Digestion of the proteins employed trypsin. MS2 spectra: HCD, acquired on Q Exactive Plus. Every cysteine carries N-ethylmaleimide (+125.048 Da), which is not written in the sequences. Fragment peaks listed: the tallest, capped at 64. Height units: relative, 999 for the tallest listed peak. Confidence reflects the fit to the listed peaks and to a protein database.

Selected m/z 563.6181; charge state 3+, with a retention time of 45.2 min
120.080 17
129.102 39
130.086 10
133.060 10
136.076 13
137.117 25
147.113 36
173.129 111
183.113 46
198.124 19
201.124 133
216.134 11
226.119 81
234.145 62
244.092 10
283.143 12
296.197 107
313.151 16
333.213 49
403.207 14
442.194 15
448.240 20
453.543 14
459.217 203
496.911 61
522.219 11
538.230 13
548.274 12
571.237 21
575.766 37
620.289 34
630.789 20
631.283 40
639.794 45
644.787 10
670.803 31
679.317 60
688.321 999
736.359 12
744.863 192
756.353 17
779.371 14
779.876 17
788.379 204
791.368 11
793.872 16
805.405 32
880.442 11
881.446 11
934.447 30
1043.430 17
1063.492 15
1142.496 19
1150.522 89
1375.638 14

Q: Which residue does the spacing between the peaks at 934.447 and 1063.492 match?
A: Here the gap is 129.045, a match for glutamate (E) with its residue mass of 129.043.

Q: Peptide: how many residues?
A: Length: 16 residues.

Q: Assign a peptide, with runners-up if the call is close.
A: ISLPQSEEGKGDDVSK [very high]

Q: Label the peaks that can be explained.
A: 129.102 = y1-H2O, 130.086 = y1-NH3, 147.113 = y1, 173.129 = a2, 183.113 = b2-H2O, 198.124 = PQ-CO internal, 201.124 = b2, 216.134 = y2-H2O, 226.119 = PQ internal, 234.145 = y2, 296.197 = b3-H2O, 313.151 = PQS internal, 333.213 = y3, 403.207 = y8 2+, 442.194 = PQSE internal, 448.240 = y4, 459.217 = y9-NH3 2+, 496.911 = y14 3+, 571.237 = PQSEE internal, 575.766 = y11 2+, 620.289 = y6, 630.789 = y12-H2O 2+, 631.283 = y12-NH3 2+, 639.794 = y12 2+, 679.317 = y13-H2O 2+, 688.321 = y13 2+, 744.863 = y14 2+, 779.371 = y15-H2O 2+, 779.876 = y15-H2O 2+ M+1, 788.379 = y15 2+, 805.405 = y8, 934.447 = y9, 1063.492 = y10, 1150.522 = y11, 1375.638 = y13